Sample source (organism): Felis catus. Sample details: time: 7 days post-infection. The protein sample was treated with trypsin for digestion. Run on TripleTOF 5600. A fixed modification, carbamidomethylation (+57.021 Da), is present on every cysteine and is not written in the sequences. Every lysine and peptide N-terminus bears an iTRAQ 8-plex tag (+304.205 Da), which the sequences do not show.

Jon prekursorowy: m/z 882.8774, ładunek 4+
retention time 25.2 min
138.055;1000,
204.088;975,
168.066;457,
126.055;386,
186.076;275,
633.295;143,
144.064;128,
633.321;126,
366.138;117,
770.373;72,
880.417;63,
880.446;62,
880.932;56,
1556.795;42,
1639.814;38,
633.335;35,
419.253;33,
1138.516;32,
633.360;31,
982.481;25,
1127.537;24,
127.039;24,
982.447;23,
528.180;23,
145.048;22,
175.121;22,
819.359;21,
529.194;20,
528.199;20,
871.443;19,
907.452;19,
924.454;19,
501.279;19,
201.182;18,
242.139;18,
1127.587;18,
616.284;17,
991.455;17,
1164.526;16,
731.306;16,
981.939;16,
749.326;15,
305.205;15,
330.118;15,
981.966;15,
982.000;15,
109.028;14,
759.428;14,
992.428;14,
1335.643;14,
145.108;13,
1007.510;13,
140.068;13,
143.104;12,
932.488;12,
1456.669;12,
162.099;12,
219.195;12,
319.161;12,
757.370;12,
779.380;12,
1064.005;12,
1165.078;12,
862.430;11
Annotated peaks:
mz,ion
138.055,HexNAc fragment
144.064,HexNAc fragment
168.066,HexNAc-2H2O
175.121,y1
186.076,HexNAc-H2O
204.088,HexNAc
366.138,HexHexNAc
419.253,b1
528.199,Hex2HexNAc
616.284,y5-NH3
633.321,y5
731.306,y6-NH3
819.359,y7
880.417,Y1²⁺
907.452,b6-NH3
981.966,Y2²⁺
991.455,y9
1138.516,y10
1556.795,Y0
Plausible peptides:
* NFTAADWGQSR carrying about 1972 Da of N-glycan of unsettled composition | highly likely, 90%
Observed mass: 3527.480 Da